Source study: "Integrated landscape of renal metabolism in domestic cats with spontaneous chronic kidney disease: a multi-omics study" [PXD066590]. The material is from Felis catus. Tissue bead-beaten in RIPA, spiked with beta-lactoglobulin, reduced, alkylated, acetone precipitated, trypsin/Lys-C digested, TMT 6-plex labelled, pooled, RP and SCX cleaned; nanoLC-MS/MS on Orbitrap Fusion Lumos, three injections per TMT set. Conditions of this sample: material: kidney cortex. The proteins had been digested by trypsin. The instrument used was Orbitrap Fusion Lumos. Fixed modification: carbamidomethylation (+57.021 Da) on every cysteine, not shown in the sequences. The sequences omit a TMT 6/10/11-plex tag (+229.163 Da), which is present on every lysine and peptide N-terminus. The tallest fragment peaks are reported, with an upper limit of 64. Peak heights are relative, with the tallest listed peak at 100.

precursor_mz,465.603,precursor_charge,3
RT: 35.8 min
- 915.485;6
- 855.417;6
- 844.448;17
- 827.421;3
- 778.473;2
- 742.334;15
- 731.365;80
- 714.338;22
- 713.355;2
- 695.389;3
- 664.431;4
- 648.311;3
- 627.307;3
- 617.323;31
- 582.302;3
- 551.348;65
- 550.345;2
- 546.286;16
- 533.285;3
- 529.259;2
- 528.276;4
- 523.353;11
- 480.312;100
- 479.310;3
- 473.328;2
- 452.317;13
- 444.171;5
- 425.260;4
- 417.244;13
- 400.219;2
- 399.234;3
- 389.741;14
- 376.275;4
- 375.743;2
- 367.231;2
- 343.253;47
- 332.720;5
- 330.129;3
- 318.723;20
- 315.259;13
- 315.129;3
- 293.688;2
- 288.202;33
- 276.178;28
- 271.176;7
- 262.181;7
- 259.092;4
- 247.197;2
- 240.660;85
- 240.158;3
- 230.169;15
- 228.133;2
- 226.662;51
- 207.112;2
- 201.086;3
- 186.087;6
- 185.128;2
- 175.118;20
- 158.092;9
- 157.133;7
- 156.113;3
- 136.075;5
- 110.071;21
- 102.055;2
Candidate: LHAINAEEIR
Estimated confidence: 0.99
Also possible: none close
Formula: C58[13C]4H104N17[15N]O18; Matched intensity: 83%; Bonds covered: 9 of 9; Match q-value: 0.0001; Protein match: Enoyl-CoA delta isomerase 2 (ECI2, A0ABI8A2R4); Organism: Felis catus; Precursor neutral mass: 1393.787 Da
Explained peaks:
m/z 102.055: immonium E
m/z 110.071: immonium H
m/z 157.133: int(AI-28)
m/z 158.092: y(1)-17
m/z 175.118: y(1)
m/z 185.128: int(AI)
m/z 186.087: int(NA)
m/z 201.086: int(AE)
m/z 228.133: int(IN)
m/z 230.169: intact tag
m/z 240.660: b(2)^2
m/z 259.092: int(EE)
m/z 271.176: y(2)-17
m/z 276.178: b(3)^2
m/z 288.202: y(2)
m/z 315.129: int(NAE)
m/z 315.259: a(1)
m/z 330.129: int(AEE)
m/z 332.720: b(4)^2
m/z 343.253: b(1)
m/z 389.741: b(5)^2
m/z 399.234: y(3)-18
m/z 400.219: y(3)-17
m/z 417.244: y(3)
m/z 425.260: b(6)^2
m/z 444.171: int(NAEE)
m/z 452.317: a(2)
m/z 480.312: b(2)
m/z 523.353: a(3)
m/z 528.276: y(4)-18
m/z 529.259: y(4)-17
m/z 546.286: y(4)
m/z 551.348: b(3)
m/z 617.323: y(5)
m/z 664.431: b(4)
m/z 713.355: y(6)-18
m/z 714.338: y(6)-17
m/z 731.365: y(6)
m/z 778.473: b(5)
m/z 827.421: y(7)-17
m/z 844.448: y(7)
m/z 915.485: y(8)